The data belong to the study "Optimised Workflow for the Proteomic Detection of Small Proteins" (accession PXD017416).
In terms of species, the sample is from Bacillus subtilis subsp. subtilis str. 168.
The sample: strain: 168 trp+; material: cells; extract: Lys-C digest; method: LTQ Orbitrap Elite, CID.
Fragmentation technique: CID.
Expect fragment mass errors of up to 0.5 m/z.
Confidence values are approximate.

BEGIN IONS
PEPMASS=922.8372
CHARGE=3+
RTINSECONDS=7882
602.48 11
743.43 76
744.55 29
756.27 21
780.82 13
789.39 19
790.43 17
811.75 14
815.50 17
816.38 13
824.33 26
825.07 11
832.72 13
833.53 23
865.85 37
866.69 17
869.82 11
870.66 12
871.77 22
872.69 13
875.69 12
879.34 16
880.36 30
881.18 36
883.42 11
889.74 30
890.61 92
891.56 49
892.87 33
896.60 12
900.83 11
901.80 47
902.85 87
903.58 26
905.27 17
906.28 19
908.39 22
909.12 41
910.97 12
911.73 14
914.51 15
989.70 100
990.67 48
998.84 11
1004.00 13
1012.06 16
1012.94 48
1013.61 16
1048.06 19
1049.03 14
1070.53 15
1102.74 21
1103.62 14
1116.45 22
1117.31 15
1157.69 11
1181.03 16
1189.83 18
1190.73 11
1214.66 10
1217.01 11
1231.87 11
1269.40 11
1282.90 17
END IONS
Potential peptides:
1) QFSDQLLSRGVFAQSIVFPTVAK[Carbamyl]GK, probability 35%
Explained peaks:
743.43: y7
744.55: y7 isotope
789.39: b14^2+
815.50: b7-NH3
880.36: y24^3+
889.74: b16^2+
890.61: y8
891.56: y8 isotope
989.70: y9
990.67: y9 isotope
1012.94: b18^2+
1102.74: y10
1103.62: y10 isotope
1189.83: y11
1190.73: y11 isotope
1214.66: b11-NH3